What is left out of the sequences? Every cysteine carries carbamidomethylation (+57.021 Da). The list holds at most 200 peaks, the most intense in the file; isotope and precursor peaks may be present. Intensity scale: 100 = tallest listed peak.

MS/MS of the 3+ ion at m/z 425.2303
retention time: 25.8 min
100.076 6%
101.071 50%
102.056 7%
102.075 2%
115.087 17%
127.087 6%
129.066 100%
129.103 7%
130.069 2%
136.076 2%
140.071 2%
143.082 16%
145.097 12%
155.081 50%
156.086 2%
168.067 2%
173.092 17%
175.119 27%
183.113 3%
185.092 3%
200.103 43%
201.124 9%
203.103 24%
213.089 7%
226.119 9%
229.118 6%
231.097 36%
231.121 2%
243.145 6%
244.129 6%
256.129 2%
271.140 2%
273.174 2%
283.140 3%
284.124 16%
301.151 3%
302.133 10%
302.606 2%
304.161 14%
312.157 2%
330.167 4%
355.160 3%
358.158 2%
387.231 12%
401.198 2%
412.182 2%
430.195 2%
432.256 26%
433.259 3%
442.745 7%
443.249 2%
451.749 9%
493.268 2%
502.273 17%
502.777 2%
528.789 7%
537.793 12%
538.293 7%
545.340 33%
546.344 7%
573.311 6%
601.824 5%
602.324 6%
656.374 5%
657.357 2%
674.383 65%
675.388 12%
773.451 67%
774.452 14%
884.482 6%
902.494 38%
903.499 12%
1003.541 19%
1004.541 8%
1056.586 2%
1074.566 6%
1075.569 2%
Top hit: AGAATEVELKER [near certain]
Modifications: none; Intensity explained: 94%; Bonds covered: 11 of 11; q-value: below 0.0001; Neutral mass: 1272.669 Da; Residues whose order the peaks leave open: none
Fragment assignments: 101.071 is a2, 102.056 is Imm-E, 102.075 is a2 isotope, 115.087 is internal AA-CO, 129.066 is b2, 130.069 is b2 isotope, 143.082 is internal AA, 145.097 is internal AT-CO, 155.081 is internal AT-H2O, 156.086 is internal AT-H2O isotope, 173.092 is internal AT, 175.119 is y1, 200.103 is b3, 201.124 is internal EV-CO, 203.103 is internal TE-CO, 213.089 is internal TE-H2O, 226.119 is internal AAT-H2O, 229.118 is internal EV, 231.097 is internal TE, 243.145 is a4, 244.129 is internal AAT, 271.140 is b4, 273.174 is y4(2+), 284.124 is internal ATE-H2O, 301.151 is internal GAAT, 302.133 is internal ATE, 304.161 is y2, 312.157 is internal TEV-H2O, 330.167 is internal TEV, 358.158 is internal EVE, 387.231 is y6(2+), 432.256 is y3, 433.259 is y3 isotope, 442.745 is y7-H2O(2+), 443.249 is y7-H2O(2+) isotope, 451.749 is y7(2+), 493.268 is y8-H2O(2+), 502.273 is y8(2+), 502.777 is y8(2+) isotope, 528.789 is y9-H2O(2+), 537.793 is y9(2+), 538.293 is y9(2+) isotope, 545.340 is y4, 546.344 is y4 isotope, 573.311 is y10(2+), 601.824 is y11(2+), 602.324 is y11(2+) isotope, 656.374 is y5-H2O, 657.357 is y5-NH3, 674.383 is y5, 675.388 is y5 isotope, 773.451 is y6, 774.452 is y6 isotope, 884.482 is y7-H2O, 902.494 is y7, 903.499 is y7 isotope, 1003.541 is y8, 1004.541 is y8 isotope

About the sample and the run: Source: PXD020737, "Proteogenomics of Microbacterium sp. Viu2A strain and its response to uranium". Source species: Microbacterium sp. Experimental condition: strain: Viu2A. Enzyme used for proteolysis: trypsin. Instrument of acquisition: Q Exactive HF.